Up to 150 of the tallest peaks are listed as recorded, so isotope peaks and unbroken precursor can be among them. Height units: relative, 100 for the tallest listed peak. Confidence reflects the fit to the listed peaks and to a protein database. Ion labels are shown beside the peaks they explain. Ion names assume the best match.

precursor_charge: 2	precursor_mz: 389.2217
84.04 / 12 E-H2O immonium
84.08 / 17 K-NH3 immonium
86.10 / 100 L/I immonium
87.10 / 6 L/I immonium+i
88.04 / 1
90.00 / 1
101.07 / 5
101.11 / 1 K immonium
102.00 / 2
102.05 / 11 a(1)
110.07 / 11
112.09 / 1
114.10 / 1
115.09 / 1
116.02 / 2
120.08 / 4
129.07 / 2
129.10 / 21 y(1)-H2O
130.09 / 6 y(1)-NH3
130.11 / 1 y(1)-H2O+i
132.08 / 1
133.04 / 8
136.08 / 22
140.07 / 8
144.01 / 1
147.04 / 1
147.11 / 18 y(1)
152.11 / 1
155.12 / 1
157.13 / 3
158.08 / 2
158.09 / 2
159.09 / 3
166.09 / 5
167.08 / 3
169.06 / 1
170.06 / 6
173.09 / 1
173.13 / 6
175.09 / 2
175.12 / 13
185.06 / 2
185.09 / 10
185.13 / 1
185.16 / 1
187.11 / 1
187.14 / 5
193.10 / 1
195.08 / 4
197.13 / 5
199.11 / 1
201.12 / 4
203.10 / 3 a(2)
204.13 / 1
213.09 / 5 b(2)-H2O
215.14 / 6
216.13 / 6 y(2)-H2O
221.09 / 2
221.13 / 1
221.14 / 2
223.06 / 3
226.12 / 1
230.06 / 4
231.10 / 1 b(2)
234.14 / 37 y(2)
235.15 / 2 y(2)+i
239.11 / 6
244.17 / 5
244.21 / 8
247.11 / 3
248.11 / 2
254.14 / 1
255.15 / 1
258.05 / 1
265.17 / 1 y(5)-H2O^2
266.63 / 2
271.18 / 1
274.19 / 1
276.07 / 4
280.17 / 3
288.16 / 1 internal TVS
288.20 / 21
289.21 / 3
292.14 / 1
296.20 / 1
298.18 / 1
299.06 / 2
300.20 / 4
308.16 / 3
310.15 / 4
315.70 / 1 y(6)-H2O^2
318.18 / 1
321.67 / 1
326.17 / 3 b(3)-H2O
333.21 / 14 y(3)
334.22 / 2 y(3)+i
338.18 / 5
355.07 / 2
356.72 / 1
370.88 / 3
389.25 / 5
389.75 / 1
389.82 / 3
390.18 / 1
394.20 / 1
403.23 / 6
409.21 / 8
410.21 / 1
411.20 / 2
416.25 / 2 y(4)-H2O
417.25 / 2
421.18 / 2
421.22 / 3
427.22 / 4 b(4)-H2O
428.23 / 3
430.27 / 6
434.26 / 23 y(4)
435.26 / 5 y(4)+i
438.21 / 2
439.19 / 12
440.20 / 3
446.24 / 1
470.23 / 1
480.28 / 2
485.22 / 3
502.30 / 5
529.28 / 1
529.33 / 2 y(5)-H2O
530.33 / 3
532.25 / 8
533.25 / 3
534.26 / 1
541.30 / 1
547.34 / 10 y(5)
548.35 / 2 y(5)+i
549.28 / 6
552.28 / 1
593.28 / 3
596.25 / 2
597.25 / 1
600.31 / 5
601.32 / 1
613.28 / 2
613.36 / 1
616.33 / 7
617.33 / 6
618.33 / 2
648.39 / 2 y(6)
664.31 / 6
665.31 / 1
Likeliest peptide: ETLTVSK
Probability: 99%
Calculated mass: 776.4280 Da
Matched intensity: 44%
Cleavages seen: 6 of 6
Order taken from the database: none

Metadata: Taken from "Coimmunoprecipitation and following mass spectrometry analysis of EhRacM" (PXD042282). Origin (species): Entamoeba histolytica HM-1:IMSS. Experimental condition: strain: HM-1:IMSS; material: trophozoites; genotype: HA-EhRacM overexpression; treatment: DSP crosslinking; medium: BIS medium; extract: anti-HA co-immunoprecipitation eluate. The peptides result from digestion with trypsin. Instrument = Orbitrap Fusion Lumos.